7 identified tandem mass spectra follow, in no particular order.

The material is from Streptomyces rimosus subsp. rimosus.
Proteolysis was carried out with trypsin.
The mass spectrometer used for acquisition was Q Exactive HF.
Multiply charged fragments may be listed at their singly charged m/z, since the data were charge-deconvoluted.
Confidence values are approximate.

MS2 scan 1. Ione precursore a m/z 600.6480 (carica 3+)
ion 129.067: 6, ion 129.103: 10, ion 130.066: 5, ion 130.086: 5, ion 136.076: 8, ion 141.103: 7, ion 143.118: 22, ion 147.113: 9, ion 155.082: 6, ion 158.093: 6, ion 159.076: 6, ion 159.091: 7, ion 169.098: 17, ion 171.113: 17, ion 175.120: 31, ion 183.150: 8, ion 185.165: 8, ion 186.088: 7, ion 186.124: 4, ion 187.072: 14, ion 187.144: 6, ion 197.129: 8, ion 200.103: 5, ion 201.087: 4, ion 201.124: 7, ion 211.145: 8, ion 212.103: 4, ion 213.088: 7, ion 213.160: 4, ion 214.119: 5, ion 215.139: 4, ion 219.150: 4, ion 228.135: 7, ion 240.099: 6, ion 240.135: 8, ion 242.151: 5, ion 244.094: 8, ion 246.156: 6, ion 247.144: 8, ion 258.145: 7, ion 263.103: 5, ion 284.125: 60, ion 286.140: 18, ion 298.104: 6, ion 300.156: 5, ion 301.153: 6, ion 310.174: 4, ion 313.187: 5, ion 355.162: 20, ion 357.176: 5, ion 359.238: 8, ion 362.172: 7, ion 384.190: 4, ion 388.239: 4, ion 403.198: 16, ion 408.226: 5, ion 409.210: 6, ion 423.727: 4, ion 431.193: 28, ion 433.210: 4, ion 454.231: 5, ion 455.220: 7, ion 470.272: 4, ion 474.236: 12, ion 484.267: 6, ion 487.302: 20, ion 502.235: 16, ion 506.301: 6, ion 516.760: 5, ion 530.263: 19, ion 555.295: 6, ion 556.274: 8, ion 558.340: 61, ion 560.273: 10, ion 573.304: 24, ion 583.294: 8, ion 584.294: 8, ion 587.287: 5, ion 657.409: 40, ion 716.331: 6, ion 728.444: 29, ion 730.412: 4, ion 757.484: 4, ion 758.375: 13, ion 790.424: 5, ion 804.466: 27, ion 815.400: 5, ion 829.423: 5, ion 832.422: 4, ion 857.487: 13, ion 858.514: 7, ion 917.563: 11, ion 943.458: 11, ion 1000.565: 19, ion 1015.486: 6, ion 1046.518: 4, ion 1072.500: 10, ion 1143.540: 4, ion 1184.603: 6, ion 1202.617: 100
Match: LPDFSPTGQEAVAQLAR (near certain)
Formula: C79H126N22O26
Precursor neutral mass: 1798.922 Da
Fragment ions:
158.093  y1-NH3
175.120  y1
183.150  a2
211.145  b2
242.151  int. AVA
246.156  y2
286.140  int. SPT
300.156  int. EAV
313.187  int. AQL
359.238  y3
384.190  int. PTGQ
433.210  int. FSPT
470.272  y4-NH3
484.267  y9-H2O²⁺
487.302  y4
558.340  y5
560.273  b5
657.409  y6
728.444  y7
758.375  b7
815.400  b8
857.487  y8
943.458  b9
1072.500  b10
1143.540  b11

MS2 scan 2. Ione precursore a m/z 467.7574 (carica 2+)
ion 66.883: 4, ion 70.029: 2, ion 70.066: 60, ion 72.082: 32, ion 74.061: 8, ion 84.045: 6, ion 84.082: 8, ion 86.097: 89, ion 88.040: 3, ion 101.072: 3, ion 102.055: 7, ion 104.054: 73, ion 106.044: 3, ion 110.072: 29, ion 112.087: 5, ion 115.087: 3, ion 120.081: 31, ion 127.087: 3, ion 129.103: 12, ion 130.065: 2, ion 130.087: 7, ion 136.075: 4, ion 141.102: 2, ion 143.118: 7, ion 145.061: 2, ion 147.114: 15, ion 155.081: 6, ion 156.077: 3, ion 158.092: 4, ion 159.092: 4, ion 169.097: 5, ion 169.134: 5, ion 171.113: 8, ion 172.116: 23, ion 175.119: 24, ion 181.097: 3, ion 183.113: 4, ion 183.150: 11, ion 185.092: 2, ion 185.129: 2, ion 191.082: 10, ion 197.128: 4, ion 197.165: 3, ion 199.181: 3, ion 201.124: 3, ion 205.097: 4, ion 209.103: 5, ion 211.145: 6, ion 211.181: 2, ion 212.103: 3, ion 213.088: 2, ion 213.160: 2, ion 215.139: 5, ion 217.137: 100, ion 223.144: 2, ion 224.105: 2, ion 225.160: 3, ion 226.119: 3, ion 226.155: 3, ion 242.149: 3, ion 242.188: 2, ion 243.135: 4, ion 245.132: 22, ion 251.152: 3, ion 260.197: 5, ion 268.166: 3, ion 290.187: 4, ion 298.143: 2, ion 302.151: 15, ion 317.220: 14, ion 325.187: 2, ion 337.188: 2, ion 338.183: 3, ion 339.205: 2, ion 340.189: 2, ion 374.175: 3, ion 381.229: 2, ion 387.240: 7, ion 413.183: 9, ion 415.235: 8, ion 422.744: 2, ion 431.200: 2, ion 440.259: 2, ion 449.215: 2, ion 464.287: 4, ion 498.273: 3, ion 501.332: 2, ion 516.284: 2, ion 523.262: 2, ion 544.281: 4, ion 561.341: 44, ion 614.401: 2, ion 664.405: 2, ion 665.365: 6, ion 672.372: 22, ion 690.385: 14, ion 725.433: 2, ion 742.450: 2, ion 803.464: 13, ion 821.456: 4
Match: MLEPFGIK (near certain)
Formula: C44H71N9O11S
Precursor neutral mass: 933.500 Da
Fragment ions:
70.066  imm(P)
84.045  imm(E-H2O)
84.082  imm(K-NH3)
86.097  imm(L/I)
102.055  imm(E)
104.054  imm(M)
120.081  imm(F)
129.103  y1-H2O
130.087  y1-NH3
143.118  int. GI-CO
147.114  y1
171.113  int. GI
205.097  int. FG
215.139  int. LE-CO
217.137  a2
242.188  y2-H2O
243.135  int. LE
245.132  b2
260.197  y2
302.151  int. PFG
317.220  y3
340.189  int. LEP
374.175  b3
415.235  int. PFGI
464.287  y4
561.341  y5
672.372  y6-H2O
690.385  y6
803.464  y7

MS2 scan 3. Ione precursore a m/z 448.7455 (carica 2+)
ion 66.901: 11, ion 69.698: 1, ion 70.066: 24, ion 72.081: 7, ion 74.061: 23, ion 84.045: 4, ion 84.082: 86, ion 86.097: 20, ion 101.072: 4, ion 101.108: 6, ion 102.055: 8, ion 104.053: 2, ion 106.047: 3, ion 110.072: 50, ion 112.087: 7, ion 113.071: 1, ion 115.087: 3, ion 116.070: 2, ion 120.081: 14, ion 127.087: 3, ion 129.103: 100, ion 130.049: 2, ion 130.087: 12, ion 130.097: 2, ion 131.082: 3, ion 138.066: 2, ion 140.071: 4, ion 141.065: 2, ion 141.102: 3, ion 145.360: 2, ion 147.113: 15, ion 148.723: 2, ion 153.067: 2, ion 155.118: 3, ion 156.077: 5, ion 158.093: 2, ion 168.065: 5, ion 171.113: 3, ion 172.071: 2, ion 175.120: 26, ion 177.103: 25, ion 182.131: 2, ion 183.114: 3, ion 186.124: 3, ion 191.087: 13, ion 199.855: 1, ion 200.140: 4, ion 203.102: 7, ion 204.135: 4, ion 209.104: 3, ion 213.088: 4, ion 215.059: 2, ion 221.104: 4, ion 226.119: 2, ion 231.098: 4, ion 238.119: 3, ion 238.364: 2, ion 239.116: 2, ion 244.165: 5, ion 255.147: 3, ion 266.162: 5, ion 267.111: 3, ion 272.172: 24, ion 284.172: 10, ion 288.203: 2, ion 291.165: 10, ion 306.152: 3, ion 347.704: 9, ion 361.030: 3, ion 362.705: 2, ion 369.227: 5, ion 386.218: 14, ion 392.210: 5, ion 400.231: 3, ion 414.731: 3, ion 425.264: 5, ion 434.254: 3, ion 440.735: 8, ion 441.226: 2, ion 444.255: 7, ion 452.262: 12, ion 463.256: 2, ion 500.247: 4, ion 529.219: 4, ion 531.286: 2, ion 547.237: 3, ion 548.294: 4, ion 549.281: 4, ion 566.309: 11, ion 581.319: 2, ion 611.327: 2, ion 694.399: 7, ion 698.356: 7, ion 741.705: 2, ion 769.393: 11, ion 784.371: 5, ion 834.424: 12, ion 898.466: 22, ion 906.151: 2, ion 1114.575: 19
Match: KASFATSGK (very likely)
Formula: C39H65N11O13
Precursor neutral mass: 895.476 Da
Fragment ions:
74.061  imm(T)
84.082  imm(K-NH3)
101.108  a1
120.081  imm(F)
129.103  y1-H2O
130.087  y1-NH3
147.113  y1
182.131  b2-H2O
183.114  b2-NH3
186.124  y2-H2O
200.140  b2
204.135  y2
291.165  y3
392.210  y4
463.256  y5

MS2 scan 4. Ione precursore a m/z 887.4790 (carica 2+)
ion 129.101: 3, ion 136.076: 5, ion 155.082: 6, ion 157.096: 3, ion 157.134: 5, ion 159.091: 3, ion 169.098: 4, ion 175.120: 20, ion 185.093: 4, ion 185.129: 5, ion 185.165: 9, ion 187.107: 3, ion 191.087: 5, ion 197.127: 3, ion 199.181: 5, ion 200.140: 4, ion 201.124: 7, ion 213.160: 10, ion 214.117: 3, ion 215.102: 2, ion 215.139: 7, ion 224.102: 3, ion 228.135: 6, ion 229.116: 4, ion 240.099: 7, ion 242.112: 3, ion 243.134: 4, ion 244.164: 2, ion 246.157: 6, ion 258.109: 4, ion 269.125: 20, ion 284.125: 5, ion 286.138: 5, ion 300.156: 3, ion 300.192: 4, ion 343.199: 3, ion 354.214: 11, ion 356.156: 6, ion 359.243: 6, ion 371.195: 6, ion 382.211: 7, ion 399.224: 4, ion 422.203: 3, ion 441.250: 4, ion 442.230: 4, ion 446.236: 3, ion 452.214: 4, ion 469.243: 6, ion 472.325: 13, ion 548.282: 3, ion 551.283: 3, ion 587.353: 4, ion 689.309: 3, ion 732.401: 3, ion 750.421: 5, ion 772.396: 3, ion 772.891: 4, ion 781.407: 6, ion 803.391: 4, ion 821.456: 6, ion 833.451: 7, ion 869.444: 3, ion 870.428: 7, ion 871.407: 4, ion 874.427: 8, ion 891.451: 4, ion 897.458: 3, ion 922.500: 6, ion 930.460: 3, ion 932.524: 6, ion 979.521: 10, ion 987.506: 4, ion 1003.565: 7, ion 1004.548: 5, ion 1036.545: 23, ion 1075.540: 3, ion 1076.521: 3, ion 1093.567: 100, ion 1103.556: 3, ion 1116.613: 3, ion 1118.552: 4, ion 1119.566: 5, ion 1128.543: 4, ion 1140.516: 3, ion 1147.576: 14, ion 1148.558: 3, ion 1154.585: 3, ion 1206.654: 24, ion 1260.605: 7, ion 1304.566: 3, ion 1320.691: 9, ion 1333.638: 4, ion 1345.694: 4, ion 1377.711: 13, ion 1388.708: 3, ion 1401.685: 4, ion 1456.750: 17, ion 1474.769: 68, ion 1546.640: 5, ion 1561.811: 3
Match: VLSPGNLGGGTAYDIIAR (near certain)
Formula: C78H128N22O25
Precursor neutral mass: 1772.943 Da
Fragment ions:
136.076  imm(Y)
155.082  int. PG
157.096  int. SP-CO
157.134  int. IA-CO
175.120  y1
185.093  int. SP
185.129  int. IA
185.165  a2
200.140  int. NL-CO
201.124  int. LS
213.160  b2
224.102  int. SPG-H2O
228.135  int. NL
242.112  int. SPG
246.157  y2
269.125  int. PGN
300.192  b3
356.156  int. SPGN
359.243  y3
382.211  int. PGNL
472.325  y4
551.283  b6-NH3
587.353  y5
732.401  y6-H2O
750.421  y6
772.396  y16-H2O²⁺
772.891  y16-NH3²⁺
781.407  y16²⁺
821.456  y7
922.500  y8
979.521  y9
1036.545  y10
1093.567  y11
1206.654  y12
1320.691  y13
1377.711  y14
1456.750  y15-H2O
1474.769  y15
1561.811  y16

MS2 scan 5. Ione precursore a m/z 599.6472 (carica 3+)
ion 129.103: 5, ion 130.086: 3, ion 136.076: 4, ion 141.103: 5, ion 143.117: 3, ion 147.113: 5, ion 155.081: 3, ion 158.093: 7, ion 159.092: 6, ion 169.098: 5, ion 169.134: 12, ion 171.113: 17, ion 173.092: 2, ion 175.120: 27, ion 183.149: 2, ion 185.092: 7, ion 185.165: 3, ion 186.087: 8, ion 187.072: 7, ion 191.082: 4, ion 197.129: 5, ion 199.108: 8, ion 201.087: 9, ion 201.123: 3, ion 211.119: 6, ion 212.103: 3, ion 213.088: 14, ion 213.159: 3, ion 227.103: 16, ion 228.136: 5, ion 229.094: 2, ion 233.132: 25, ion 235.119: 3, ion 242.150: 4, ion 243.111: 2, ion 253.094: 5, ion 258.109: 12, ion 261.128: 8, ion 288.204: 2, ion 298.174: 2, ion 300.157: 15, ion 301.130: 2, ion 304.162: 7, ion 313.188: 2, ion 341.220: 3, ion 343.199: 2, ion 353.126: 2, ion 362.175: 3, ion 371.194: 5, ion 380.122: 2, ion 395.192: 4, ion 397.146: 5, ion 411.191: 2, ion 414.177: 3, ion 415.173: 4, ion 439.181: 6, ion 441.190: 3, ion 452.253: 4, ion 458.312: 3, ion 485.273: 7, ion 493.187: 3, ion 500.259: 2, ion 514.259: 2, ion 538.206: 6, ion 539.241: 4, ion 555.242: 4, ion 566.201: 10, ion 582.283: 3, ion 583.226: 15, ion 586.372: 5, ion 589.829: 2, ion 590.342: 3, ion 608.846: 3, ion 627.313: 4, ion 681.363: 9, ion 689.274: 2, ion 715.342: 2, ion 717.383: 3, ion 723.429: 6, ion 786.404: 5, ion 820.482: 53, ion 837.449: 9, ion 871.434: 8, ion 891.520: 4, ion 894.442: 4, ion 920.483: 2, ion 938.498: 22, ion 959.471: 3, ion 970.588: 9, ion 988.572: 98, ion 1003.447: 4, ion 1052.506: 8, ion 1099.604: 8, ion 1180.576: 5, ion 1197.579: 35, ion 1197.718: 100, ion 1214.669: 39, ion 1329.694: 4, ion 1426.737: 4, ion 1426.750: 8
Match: LGEAPDPEPAPHQALVR (near certain)
Formula: C79H125N23O25
Precursor neutral mass: 1795.920 Da
Fragment ions:
143.117  a2
158.093  y1-NH3
171.113  b2
175.120  y1
258.109  int. GEA
300.157  b3
313.188  int. QAL
343.199  a4
371.194  b4
395.192  int. PEPA
439.181  int. PDPE
458.312  y4
586.372  y5
723.429  y6
820.482  y7
891.520  y8
988.572  y9
1099.604  y10-H2O
1214.669  y11
1329.694  y12
1426.750  y13

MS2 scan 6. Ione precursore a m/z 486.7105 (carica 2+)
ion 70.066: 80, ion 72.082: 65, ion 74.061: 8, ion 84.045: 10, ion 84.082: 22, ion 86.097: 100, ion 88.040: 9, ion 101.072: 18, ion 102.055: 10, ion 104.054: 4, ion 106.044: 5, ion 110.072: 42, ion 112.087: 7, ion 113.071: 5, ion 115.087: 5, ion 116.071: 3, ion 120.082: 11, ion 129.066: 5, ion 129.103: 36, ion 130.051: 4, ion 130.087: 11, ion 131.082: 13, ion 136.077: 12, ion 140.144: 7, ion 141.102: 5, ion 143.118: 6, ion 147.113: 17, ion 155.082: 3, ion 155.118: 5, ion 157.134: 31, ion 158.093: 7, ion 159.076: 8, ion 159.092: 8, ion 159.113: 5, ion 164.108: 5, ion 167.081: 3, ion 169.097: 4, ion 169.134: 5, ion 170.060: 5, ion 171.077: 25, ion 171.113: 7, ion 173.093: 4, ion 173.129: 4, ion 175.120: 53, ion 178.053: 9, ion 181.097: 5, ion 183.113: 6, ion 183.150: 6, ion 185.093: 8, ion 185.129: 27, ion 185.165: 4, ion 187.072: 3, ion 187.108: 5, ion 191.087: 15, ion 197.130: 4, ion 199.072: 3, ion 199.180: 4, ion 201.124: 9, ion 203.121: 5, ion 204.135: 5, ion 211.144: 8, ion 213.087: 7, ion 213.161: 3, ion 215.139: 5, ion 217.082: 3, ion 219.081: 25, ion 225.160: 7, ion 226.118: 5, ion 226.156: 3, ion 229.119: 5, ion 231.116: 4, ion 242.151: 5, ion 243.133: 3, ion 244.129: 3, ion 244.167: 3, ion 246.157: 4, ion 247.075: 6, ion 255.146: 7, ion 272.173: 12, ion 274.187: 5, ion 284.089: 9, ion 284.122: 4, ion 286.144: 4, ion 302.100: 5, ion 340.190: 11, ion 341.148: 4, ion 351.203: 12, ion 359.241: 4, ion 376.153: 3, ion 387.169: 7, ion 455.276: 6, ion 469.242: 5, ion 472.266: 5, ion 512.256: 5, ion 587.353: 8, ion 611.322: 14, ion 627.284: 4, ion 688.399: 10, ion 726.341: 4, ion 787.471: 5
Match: DMDPYFGK (very likely)
Formula: C44H61N9O14S
Precursor neutral mass: 971.406 Da
Fragment ions:
70.066  imm(P)
84.082  imm(K-NH3)
88.040  a1
104.054  imm(M)
120.082  imm(F)
129.103  y1-H2O
130.087  y1-NH3
136.077  imm(Y)
147.113  y1
187.108  y2-NH3
204.135  y2
219.081  a2
247.075  b2
351.203  y3
611.322  y5
726.341  y6

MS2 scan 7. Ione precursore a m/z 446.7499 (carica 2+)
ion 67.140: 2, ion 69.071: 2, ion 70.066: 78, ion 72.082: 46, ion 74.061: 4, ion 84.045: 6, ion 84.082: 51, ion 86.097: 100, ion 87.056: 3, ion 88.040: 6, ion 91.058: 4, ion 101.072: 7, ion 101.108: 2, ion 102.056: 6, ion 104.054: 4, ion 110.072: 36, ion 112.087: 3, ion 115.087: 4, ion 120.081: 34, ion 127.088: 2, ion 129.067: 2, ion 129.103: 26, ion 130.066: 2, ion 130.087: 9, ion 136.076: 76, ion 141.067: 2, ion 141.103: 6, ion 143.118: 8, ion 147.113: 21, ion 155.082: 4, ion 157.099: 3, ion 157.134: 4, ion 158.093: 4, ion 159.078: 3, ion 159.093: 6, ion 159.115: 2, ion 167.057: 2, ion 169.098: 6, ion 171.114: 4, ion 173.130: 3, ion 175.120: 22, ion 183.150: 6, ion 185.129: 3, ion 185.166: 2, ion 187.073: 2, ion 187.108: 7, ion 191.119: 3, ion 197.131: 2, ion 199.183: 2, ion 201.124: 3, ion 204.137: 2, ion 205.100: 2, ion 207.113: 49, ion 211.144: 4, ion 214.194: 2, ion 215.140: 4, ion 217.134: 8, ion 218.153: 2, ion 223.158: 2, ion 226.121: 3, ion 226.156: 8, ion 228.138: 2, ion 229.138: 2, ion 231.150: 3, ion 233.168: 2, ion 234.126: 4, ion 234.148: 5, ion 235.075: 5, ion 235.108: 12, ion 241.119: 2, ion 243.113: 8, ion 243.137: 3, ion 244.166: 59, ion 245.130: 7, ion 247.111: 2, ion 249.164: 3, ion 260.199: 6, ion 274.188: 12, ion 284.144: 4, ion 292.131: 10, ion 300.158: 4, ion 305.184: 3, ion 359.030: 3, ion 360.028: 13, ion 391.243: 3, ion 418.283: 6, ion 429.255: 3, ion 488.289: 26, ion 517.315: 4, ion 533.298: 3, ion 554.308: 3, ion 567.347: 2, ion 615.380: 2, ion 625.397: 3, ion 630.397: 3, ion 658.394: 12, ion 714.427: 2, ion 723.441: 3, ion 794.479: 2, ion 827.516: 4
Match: AYGIPFPK (very likely)
Formula: C45H65N9O10
Precursor neutral mass: 891.485 Da
Fragment ions:
70.066  imm(P)
84.082  imm(K-NH3)
86.097  imm(L/I)
101.108  imm(K)
120.081  imm(F)
129.103  y1-H2O
130.087  y1-NH3
136.076  imm(Y)
143.118  int. GI-CO
147.113  y1
171.114  int. GI
183.150  int. IP-CO
207.113  a2
211.144  int. IP
217.134  int. PF-CO
226.156  y2-H2O
235.108  b2
244.166  y2
245.130  int. PF
292.131  b3
488.289  y4
658.394  y6